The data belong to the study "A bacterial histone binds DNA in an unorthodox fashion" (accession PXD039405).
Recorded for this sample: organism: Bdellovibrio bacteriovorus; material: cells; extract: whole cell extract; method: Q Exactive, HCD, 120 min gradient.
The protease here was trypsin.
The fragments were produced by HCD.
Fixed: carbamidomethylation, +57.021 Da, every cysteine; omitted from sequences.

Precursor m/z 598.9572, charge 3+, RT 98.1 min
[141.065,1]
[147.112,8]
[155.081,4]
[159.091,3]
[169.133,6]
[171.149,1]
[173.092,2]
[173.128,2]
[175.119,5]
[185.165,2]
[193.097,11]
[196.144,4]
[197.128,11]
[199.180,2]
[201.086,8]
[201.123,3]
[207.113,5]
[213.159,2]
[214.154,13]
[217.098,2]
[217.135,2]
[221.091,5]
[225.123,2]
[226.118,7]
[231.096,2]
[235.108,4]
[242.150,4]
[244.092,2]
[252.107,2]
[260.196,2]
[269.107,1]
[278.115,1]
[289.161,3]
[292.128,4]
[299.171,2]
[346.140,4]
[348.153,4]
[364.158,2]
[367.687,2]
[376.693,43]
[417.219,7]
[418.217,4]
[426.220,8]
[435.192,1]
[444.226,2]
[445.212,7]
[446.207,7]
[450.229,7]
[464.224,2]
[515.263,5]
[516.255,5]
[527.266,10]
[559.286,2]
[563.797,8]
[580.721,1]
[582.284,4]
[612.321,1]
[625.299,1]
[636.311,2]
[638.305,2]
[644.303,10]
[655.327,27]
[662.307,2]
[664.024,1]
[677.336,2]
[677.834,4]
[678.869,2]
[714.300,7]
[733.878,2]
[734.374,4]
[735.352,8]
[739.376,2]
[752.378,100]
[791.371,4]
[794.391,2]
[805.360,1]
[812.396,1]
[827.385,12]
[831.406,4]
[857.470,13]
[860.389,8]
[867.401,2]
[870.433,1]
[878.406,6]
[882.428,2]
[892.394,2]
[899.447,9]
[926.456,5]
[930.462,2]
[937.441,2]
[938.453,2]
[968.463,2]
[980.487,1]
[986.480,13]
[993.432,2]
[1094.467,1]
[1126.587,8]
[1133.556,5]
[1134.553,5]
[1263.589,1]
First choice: QLGYAEFSFPGATHNR
Est. probability: 99%
Monoisotopic mass: 1793.8485 Da; Error: +0.7 ppm; Cleavages seen: 11 of 15; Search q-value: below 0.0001; Precursor neutral mass: 1793.850 Da
Annotated peaks: 155.081 int PG, 173.092 int AT, 175.119 y1, 193.097 int GY-CO, 201.086 int AE, 207.113 int YA-CO, 214.154 a2, 221.091 int GY, 225.123 b2-NH3, 226.118 int PGA, 235.108 int YA, 242.150 b2, 252.107 int HN, 289.161 y2, 292.128 int GYA, 299.171 b3, 348.153 int AEF, 367.687 y7-H2O^2+, 376.693 y7^2+, 426.220 y3, 444.226 b4-H2O, 445.212 b4-NH3, 450.229 y8^2+, 464.224 int PGATH, 515.263 b5-H2O, 527.266 y4, 638.305 y6-NH3, 644.303 b6-H2O, 655.327 y6, 734.374 y7-H2O, 735.352 y7-NH3, 752.378 y7, 791.371 b7-H2O, 878.406 b8-H2O, 882.428 y8-NH3, 899.447 y8, 968.463 y9-H2O, 986.480 y9, 1133.556 y10, 1134.553 y10 iso1
Probably co-isolated: MHPQYGLVIMNNHPNISDAIK [z=4] - 147.112 y1, 260.196 y2, 269.107 b2, 714.300 b6, 827.385 b7, 857.470 y8, 926.456 b8